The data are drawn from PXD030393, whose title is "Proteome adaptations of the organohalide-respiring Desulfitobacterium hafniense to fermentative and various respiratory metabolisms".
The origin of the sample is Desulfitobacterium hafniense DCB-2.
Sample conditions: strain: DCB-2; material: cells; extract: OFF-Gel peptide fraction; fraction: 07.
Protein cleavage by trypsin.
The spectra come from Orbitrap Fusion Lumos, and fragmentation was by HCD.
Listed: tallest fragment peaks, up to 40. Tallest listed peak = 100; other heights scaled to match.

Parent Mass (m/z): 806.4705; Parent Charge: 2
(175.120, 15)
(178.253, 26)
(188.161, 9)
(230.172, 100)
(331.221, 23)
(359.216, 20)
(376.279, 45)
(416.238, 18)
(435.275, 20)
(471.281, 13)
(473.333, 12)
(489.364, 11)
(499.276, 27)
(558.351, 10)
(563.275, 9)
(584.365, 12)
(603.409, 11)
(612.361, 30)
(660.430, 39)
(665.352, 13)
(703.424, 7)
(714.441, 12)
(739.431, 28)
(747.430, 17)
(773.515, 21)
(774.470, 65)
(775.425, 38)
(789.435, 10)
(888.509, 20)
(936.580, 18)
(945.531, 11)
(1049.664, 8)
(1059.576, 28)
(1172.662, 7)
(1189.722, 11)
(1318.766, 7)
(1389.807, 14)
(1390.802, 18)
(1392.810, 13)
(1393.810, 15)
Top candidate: [+229.1629]-EGM[+15.9949]LYLGNIK[+229.1629] (near certain)
Modified residues: a TMT 6/10/11-plex tag on the N-terminus, oxidation on M3 and a TMT 6/10/11-plex tag on K10; Share of listed intensity explained: 68%; Bond coverage: 9 of 9; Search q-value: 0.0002; From protein: Uncharacterized protein (Dhaf_2778, B8FX83); Position in protein: 310-319; Precursor neutral mass: 1610.926 Da; Order taken from the database: none
Fragment ions: 230.172 [whole tag] | 331.221 [a1] | 359.216 [b1] | 376.279 [y1] | 416.238 [b2] | 489.364 [y2] | 499.276 [b3-CH4SO] | 563.275 [b3] | 603.409 [y3] | 612.361 [b4-CH4SO] | 660.430 [y4] | 773.515 [y5] | 774.470 [p-CH4SO++] | 775.425 [b5-CH4SO] | 888.509 [b6-CH4SO] | 936.580 [y6] | 945.531 [b7-CH4SO] | 1049.664 [y7] | 1059.576 [b8-CH4SO] | 1172.662 [b9-CH4SO] | 1189.722 [y9-CH4SO]